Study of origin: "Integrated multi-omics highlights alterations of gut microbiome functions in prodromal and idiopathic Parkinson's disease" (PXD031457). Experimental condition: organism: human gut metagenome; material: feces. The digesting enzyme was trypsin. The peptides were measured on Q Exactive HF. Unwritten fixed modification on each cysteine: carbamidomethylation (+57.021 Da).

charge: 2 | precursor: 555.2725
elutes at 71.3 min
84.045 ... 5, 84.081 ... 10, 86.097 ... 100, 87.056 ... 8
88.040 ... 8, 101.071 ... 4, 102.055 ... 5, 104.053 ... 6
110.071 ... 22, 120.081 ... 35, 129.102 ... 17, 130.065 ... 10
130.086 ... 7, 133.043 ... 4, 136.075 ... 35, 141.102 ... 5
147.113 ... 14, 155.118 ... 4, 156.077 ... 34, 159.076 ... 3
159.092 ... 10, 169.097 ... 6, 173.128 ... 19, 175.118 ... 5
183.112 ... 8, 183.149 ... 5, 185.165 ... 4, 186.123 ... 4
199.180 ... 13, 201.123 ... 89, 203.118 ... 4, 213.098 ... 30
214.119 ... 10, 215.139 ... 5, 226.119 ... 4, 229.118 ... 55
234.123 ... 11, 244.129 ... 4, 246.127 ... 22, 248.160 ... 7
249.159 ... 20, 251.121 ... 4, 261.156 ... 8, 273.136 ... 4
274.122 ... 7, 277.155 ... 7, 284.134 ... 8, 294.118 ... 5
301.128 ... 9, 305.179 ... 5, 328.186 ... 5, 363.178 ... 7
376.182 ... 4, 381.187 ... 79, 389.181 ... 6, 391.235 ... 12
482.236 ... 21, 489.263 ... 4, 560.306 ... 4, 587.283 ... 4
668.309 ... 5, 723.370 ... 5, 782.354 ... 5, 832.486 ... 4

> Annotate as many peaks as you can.
* 86.097 = Imm-L/I
* 87.056 = Imm-N
* 88.040 = a1
* 110.071 = Imm-H
* 141.102 = PA-CO internal
* 156.077 = y1
* 159.092 = Imm-W
* 169.097 = PA internal
* 186.123 = VN-CO internal
* 201.123 = a2
* 213.098 = y2
* 214.119 = VN internal
* 226.119 = PAG internal
* 229.118 = b2
* 273.136 = NW-CO internal
* 284.134 = y3
* 301.128 = NW internal
* 328.186 = b3
* 363.178 = y4-H2O
* 381.187 = y4
* 482.236 = y5
* 668.309 = y6
* 782.354 = y7

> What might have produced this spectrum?
DLVNWTPAGH
Reliability: high, 99%
Lower-ranked matches: none close